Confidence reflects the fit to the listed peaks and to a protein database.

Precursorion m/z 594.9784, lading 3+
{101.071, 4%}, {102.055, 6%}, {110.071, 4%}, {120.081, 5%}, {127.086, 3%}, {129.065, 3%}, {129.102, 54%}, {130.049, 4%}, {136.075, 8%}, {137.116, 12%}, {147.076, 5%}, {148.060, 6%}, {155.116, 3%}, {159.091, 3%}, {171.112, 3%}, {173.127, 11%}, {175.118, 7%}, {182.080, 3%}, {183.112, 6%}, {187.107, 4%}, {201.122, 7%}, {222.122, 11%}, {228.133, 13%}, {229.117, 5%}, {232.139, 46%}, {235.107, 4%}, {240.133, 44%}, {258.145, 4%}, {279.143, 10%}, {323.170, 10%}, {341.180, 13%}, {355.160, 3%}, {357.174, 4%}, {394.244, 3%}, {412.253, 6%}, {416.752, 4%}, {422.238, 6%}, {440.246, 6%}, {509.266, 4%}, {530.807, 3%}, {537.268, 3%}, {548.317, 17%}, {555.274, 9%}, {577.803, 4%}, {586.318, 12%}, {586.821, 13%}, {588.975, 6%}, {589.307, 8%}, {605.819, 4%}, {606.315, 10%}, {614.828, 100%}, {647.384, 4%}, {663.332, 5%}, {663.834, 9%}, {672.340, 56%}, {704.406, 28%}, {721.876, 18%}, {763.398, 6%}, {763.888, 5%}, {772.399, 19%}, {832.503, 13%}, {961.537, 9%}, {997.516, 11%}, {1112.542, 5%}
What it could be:
#1 [-17.0265]-QKTVDGPSGKLWRDGR: fairly confident, 90%
Modifications: cyclisation to pyroglutamate on the N-terminus
Organism: Homo sapiens
Ion assignments: 101.071 -> Imm-Q; 159.091 -> Imm-W; 173.127 -> int. TV-CO; 175.118 -> y1; 183.112 -> int. TV-H2O; 201.122 -> int. TV; 222.122 -> b2-H2O; 232.139 -> y2; 240.133 -> b2; 323.170 -> b3-H2O; 341.180 -> b3; 412.253 -> a4; 422.238 -> b4-H2O; 440.246 -> b4; 537.268 -> b5-H2O; 555.274 -> b5; 577.803 -> y10-NH3 2+; 586.318 -> y10 2+; 586.821 -> y10 2+ 13C; 588.975 -> prec-H2O 3+; 589.307 -> prec-NH3 3+; 605.819 -> y11-H2O 2+; 606.315 -> y11-NH3 2+; 614.828 -> y11 2+; 663.332 -> y12-H2O 2+; 663.834 -> y12-NH3 2+; 672.340 -> y12 2+; 721.876 -> y13 2+; 763.398 -> y14-H2O 2+; 763.888 -> y14-NH3 2+; 772.399 -> y14 2+

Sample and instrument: Sample organism: Homo sapiens. Experimental condition: material: cell lysate; method: SILAC, Q Exactive; silac pair: MCF-10A vs MCF-7. Method used for fragmentation: HCD.